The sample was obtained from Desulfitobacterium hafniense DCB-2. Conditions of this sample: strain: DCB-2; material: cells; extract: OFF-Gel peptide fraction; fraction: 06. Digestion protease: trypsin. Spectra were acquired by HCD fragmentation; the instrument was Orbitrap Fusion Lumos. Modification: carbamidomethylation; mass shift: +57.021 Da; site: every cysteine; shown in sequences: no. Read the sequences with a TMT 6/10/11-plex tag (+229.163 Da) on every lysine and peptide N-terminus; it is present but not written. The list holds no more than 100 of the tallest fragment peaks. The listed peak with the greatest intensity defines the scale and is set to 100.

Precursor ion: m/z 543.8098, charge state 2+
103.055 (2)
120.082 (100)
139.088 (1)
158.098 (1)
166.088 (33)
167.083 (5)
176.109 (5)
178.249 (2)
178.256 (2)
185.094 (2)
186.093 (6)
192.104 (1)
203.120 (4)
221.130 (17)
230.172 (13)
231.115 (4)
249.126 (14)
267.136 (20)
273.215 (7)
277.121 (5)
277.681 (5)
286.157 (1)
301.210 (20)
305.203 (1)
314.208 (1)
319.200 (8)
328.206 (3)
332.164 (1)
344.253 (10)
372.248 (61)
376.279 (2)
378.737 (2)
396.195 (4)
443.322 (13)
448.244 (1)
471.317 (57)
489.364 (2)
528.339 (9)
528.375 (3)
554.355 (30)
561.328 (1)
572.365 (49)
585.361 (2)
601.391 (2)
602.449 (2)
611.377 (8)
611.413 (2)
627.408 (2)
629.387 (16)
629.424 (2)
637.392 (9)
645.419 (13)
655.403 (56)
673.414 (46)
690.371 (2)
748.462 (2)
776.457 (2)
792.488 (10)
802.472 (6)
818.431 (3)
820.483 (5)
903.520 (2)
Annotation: F immonium = 120.082 | y1 = 166.088 | tag ion = 230.172 | y2-H2O = 249.126 | y2 = 267.136 | a1 = 273.215 | b1 = 301.210 | a2 = 344.253 | b2 = 372.248 | y3-H2O = 396.195 | a3 = 443.322 | b3 = 471.317 | b4-H2O = 554.355 | b4 = 572.365 | a5 = 645.419 | b5-H2O = 655.403 | b5 = 673.414 | a6 = 792.488 | b6-H2O = 802.472 | b6 = 820.483 | b7-H2O = 903.520
Putative IDs:
- AAVTTFTF (confidence 99%)
Modifications: only the fixed ones; Theoretical neutral mass: 1085.5960 Da; Precursor mass error: +8.3 ppm; Backbone bonds with an ion: 7 of 7; Source protein: Rubrerythrin (Dhaf_2295, B8FT92); Location: 100-107; Neutral mass: 1085.605 Da; Peptide ends: one end was not made by the enzyme; Residues whose order the peaks leave open: none